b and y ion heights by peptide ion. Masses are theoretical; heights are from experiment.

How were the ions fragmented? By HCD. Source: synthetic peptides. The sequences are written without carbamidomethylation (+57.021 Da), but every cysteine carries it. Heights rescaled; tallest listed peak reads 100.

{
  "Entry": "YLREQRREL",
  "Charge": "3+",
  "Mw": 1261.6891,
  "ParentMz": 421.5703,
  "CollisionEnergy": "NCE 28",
  "mz": [351.21,562.30,433.26,501.78,415.73,493.78,423.73,417.25,277.15,550.32,566.30,132.10,287.18,690.36],
  "intensity": [100,48,9,7,6,4,3,3,3,2,2,2,1,1],
  "label": ["y_5++","b_4","b_3","b_7++","y_6++","y_7++","b_6++","y_3","b_2","y_8++","b_8++","y_1","y_4++","b_5"]
}

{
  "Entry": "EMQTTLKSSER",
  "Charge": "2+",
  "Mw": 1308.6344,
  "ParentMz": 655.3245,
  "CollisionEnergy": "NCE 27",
  "mz": [921.50,820.45,525.28,478.23,606.32,590.80,719.40,175.12,1049.56,389.15,461.25,490.20,919.46,261.09],
  "intensity": [100,87,85,78,75,55,52,47,43,23,19,13,11,11],
  "label": ["y_8","y_7","y_9++","y_4","y_5","y_10++","y_6","y_1","y_9","b_3","y_8++","b_4","b_8","b_2"]
}

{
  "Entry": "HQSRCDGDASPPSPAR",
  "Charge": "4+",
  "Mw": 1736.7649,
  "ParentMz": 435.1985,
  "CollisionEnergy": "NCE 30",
  "mz": [527.29,557.72,478.69,514.20,312.68,343.21,430.24,392.66,624.35,175.12,266.12,264.15,956.36,172.11,1027.40,421.17,246.16,372.15,606.25],
  "intensity": [100,78,69,57,35,26,21,12,11,10,10,9,4,4,3,3,2,1,1],
  "label": ["y_5","b_10++","b_8++","b_9++","y_6++","y_3","y_4","b_6++","y_6","y_1","b_2","y_5++","b_8","y_3++","b_9","b_7++","y_2","b_10+++","b_11++"]
}

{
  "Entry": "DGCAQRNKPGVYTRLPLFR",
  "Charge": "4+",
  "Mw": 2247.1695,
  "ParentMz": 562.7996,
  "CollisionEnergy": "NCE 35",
  "mz": [659.89,611.36,440.26,639.37,175.12,333.09,615.69,692.71,533.31,173.06,532.32,582.85,711.72,930.42,573.01,802.33,645.41,514.24,688.28,535.26,266.67,404.12,465.71,451.78,780.95,723.93,482.96,322.19,435.27,344.65,401.26,362.17,964.00,401.67,692.03,532.18,592.29],
  "intensity": [100,30,28,27,11,11,10,10,9,7,6,6,5,5,5,4,2,2,2,2,2,2,2,1,1,1,1,1,1,1,1,1,1,1,1,1,1],
  "label": ["y_11++","y_10++","y_11+++","y_16+++","y_1","b_3","y_15+++","y_17+++","y_8++","b_2","y_4","y_9++","y_18+++","b_8","y_14+++","b_7","y_5","b_9++","b_6","b_14+++","y_4++","b_4","b_8++","y_7++","y_13++","y_12++","y_12+++","y_2","y_3","b_6++","y_6++","b_10+++","b_17++","b_7++","b_18+++","b_5","b_11++"]
}

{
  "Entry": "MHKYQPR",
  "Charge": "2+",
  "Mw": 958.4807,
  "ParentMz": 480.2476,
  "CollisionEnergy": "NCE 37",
  "mz": [691.39,175.12,563.29,269.11,414.73,272.17],
  "intensity": [100,92,59,50,22,19],
  "label": ["y_5","y_1","y_4","b_2","y_6++","y_2"]
}